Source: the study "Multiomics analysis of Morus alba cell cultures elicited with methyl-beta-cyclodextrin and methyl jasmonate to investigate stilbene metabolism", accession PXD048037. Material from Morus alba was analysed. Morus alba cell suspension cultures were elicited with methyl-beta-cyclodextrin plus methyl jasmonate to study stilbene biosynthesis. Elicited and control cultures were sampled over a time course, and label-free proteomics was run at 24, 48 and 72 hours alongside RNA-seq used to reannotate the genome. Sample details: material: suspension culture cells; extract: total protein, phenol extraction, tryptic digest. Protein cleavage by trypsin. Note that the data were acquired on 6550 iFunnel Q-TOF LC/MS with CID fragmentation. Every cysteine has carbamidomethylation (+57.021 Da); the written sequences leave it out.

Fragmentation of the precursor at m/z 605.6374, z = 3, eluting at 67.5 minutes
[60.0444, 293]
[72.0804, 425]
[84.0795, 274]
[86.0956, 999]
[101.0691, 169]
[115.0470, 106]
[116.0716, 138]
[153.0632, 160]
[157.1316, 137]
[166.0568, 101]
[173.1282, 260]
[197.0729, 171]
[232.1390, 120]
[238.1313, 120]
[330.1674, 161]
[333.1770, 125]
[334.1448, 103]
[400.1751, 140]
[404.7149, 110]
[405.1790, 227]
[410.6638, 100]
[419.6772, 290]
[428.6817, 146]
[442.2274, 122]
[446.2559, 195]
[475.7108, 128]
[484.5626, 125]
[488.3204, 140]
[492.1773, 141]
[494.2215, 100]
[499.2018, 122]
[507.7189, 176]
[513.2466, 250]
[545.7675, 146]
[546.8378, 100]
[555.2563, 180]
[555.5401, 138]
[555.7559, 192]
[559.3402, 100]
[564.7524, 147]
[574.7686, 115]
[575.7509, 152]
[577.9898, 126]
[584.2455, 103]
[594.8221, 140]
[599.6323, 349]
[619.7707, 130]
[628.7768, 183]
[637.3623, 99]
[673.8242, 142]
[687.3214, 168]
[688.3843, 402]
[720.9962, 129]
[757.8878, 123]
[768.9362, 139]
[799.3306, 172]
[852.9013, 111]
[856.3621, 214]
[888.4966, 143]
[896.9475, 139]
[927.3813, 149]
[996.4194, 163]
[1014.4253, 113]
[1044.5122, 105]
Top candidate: MS(fo)HISTGGGASLELLEGK [very low, 30%]; else MSHIS(fo)TGGGASLELLEGK [very low, 30%]; else (fo)-MSHISTGGGASLELLEGK [very low, 20%]
Measured neutral mass: 1813.890 Da
Ion assignments, taking the likeliest candidate:
86.0956 imm L/I
688.3843 y6
599.6323 parent-H2O+++
60.0444 imm S
419.6772 b9-H2O++
84.0795 imm K-NH3
856.3621 b9
446.2559 y4
555.7559 b12-H2O++ M+1
628.7768 b13++
555.2563 b12-H2O++
507.7189 b11++
799.3306 b8
996.4194 b11-H2O
927.3813 b10
428.6817 b9++
888.4966 y8
400.1751 b8++
619.7707 b13-H2O++
333.1770 y3
1014.4253 b11
334.1448 b6-H2O++
584.2455 b5
559.3402 y5